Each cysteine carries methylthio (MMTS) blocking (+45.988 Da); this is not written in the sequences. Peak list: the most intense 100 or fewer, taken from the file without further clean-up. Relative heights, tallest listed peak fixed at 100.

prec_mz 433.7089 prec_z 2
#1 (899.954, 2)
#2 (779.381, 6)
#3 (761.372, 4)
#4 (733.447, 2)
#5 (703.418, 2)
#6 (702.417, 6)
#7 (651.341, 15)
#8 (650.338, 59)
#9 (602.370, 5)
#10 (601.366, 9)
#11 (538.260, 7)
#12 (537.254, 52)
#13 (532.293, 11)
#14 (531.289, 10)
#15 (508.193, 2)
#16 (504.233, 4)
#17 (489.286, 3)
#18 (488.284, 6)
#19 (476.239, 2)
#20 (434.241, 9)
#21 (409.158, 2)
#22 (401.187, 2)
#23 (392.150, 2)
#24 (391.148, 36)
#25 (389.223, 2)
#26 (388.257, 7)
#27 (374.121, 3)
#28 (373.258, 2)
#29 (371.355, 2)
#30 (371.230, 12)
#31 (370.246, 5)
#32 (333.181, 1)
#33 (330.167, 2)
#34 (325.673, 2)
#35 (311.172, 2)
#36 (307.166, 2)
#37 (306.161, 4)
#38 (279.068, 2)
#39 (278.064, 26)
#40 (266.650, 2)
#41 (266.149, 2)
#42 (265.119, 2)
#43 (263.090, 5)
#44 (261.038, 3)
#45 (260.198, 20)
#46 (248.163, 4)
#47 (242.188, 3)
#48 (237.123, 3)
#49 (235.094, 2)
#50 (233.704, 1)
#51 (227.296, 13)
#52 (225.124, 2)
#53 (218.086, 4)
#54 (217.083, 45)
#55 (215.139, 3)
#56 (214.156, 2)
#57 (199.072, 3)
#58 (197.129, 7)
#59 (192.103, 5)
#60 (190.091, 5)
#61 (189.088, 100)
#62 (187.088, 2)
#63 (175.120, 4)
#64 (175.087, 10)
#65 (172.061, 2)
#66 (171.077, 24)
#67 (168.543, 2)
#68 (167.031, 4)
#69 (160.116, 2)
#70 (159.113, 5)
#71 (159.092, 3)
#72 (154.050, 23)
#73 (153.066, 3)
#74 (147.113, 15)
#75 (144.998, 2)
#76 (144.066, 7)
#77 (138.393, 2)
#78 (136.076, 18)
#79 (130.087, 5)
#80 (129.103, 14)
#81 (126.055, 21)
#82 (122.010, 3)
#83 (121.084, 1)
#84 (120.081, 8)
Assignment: SEICQLK
Posterior probability: 99%
Monoisotopic mass: 865.4038 Da
Cleavages seen: 6 of 6
Observed mass: 865.403 Da
Order not shown by the fragments: none
Labelled peaks:
  129.103 y1-H2O
  130.087 y1-NH3
  147.113 y1
  189.088 a2
  190.091 a2 isotope
  199.072 b2-H2O
  217.083 b2
  218.086 b2 isotope
  235.094 int. IC-CO
  242.188 y2-H2O
  260.198 y2
  263.090 int. IC
  278.064 int. CQ
  279.068 int. CQ isotope
  325.673 y5^2+
  330.167 b3
  370.246 y3-H2O
  371.230 y3-NH3
  388.257 y3
  391.148 int. ICQ
  392.150 int. ICQ isotope
  504.233 int. ICQL
  537.254 y4
  538.260 y4 isotope
  650.338 y5
  651.341 y5 isotope
  761.372 y6-H2O
  779.381 y6

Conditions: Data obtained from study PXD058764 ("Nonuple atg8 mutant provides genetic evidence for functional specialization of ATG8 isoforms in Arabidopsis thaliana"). The sample under study is from Arabidopsis thaliana. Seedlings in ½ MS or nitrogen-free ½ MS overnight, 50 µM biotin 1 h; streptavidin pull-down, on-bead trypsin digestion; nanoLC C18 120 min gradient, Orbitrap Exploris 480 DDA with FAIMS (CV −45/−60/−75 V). Sample conditions: strain: Col-0; material: seedlings, 7-day-old; extract: streptavidin pull-down of biotinylated proteins, on-bead trypsin digest. The enzyme used for digestion was trypsin. Instrument: Orbitrap Exploris 480 (fragmentation by HCD).